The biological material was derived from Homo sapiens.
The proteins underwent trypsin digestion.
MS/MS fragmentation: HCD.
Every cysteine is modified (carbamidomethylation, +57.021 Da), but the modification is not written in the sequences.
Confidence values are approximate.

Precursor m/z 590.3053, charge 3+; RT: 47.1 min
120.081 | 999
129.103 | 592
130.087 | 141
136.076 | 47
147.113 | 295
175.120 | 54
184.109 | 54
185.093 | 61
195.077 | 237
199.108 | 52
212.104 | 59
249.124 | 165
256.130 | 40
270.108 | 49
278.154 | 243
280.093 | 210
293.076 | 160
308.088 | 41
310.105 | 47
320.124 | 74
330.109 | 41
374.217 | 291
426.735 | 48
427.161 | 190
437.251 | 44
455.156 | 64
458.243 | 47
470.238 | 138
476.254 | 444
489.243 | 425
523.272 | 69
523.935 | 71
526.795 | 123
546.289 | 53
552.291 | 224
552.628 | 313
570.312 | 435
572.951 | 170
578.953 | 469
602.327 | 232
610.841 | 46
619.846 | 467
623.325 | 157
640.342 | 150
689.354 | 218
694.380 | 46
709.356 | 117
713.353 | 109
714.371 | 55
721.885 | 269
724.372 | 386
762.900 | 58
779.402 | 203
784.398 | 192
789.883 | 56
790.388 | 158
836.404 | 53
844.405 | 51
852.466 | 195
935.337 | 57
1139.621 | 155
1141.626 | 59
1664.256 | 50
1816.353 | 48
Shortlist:
  NPDGFVSSLKTFPTMK (almost certain, 99%)
Formula: C80H125N19O24S
Precursor mass error: +4.2 ppm
Matched intensity: 61%
Protein: Decapping and exoribonuclease protein (DXO, O77932)
Order not shown by the fragments: G4-F5, S8-L9, P13-T14
Ions assigned:
mz,ion
120.081,imm F
129.103,y1-H2O
619.846,y11++
476.254,y4
570.312,y10++
724.372,y6
552.628,y15+++ isotope
147.113,y1
721.885,y13++
278.154,y2
195.077,b2-NH3
552.291,y15+++
779.402,y14++
852.466,y7
249.124,internal TF
623.325,y5
1139.621,y10
130.087,y1-NH3
526.795,y9++
320.124,internal DGF
523.272,b10++
212.104,b2
184.109,a2
199.108,internal PT
270.108,internal PDG
426.735,y7++
458.243,y4-H2O
310.105,b3-NH3
610.841,y11-H2O++